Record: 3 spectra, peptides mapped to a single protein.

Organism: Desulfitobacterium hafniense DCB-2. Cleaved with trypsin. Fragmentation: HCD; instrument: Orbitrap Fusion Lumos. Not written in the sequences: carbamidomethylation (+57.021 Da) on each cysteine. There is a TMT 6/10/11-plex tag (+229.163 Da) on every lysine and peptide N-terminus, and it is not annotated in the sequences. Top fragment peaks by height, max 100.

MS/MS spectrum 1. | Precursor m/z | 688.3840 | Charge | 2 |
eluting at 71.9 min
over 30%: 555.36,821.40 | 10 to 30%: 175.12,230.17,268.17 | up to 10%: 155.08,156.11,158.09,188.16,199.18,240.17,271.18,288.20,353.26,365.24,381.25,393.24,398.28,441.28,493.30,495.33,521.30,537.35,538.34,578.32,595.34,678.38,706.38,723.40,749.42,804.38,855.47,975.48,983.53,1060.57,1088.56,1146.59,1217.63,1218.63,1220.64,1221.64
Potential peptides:
* YQGQDPGLLR | confident
Fragment ions: 555.36 is y5, 821.40 is b5, 230.17 is whole tag, 175.12 is y1, 268.17 is int PGL, 393.24 is b1, 538.34 is y5-17, 975.48 is b7, 521.30 is b2, 706.38 is b4, 155.08 is int PG, 365.24 is a1, 271.18 is y2-17, 578.32 is b3, 678.38 is a4, 1088.56 is b8, 381.25 is int PGLL, 804.38 is b5-17, 1060.57 is a8, 158.09 is y1-17, 983.53 is y9, 493.30 is a2, 855.47 is y8, 288.20 is y2, 441.28 is y4-17

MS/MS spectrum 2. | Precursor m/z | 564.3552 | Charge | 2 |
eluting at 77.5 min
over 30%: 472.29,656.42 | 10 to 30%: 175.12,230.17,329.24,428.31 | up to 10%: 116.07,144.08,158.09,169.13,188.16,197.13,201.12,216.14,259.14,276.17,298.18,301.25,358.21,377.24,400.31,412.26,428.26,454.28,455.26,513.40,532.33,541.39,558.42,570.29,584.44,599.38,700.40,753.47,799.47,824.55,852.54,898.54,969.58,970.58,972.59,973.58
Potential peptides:
* VVIDPVTR | confident
Fragment ions: 472.29 is y4, 656.42 is b4, 230.17 is whole tag, 329.24 is b1, 428.31 is b2, 175.12 is y1, 301.25 is a1, 259.14 is y2-17, 455.26 is y4-17, 541.39 is b3, 169.13 is int PV-28, 799.47 is y7, 197.13 is int PV, 158.09 is y1-17, 454.28 is y4-18, 276.17 is y2, 753.47 is b5, 298.18 is int PVT, 852.54 is b6, 400.31 is a2, 700.40 is y6, 824.55 is a6, 358.21 is y3-17, 513.40 is a3, 570.29 is y5-17, 201.12 is int VT

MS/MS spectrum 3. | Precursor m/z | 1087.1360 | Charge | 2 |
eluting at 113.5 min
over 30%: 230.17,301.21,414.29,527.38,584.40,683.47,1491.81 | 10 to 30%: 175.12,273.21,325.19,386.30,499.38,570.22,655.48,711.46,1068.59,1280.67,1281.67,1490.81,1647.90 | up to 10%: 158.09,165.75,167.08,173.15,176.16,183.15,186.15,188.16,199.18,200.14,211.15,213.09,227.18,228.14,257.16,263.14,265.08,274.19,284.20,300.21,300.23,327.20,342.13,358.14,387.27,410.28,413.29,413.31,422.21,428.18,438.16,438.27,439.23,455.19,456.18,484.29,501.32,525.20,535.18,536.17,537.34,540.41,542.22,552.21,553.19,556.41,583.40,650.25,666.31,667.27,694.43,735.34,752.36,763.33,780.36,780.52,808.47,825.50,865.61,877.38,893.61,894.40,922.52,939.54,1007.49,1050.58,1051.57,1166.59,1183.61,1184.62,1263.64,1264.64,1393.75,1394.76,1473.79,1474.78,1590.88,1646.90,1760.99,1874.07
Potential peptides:
* ALIGVPIPDENNPINIVR | confident
Fragment ions: 584.40 is b4, 414.29 is b2, 301.21 is b1, 527.38 is b3, 683.47 is b5, 230.17 is whole tag, 273.21 is a1, 1068.59 is y9, 386.30 is a2, 655.48 is a5, 1490.81 is y13, 1281.67 is y11 iso1, 175.12 is y1, 711.46 is y6, 325.19 is int NPI, 1280.67 is y11, 570.22 is int PDENN, 499.38 is a3, 183.15 is int PI-28, 939.54 is y8, 893.61 is b7, 456.18 is int PDEN, 342.13 is int PDE, 484.29 is y4-17, 438.27 is int PINI, 808.47 is y7-17, 211.15 is int PI, 501.32 is y4, 825.50 is y7, 213.09 is int PD, 257.16 is y2-17, 1646.90 is y15, 274.19 is y2, 387.27 is y3, 1474.78 is y13-17 iso1, 694.43 is y6-17, 667.27 is int PDENNP, 922.52 is y8-17, 228.14 is int IN, 200.14 is int IN-28, 1473.79 is y13-17, 1051.57 is y9-18 iso1, 439.23 is int NNPI, 1394.76 is y12 iso1, 455.19 is int ENNP, 780.52 is b6, 1264.64 is y11-17 iso1, 1184.62 is y10 iso1, 1050.58 is y9-18, 284.20 is int LIG, 556.41 is a4, 1183.61 is y10, 158.09 is y1-17, 537.34 is int PINIV, 199.18 is int LI-28, 1263.64 is y11-17, 358.14 is int ENN, 865.61 is a7, 1166.59 is y10-17, 1393.75 is y12, 327.20 is int NIV, 227.18 is int LI, 666.31 is int PIPDEN

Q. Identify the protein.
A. Hydrogen:quinone oxidoreductase (Dhaf_2742, B8FWF6).

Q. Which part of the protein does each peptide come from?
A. VVIDPVTR (4-11), YQGQDPGLLR (124-133), ALIGVPIPDENNPINIVR (472-489).

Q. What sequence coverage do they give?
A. covered=36; length=518 residues; coverage=7%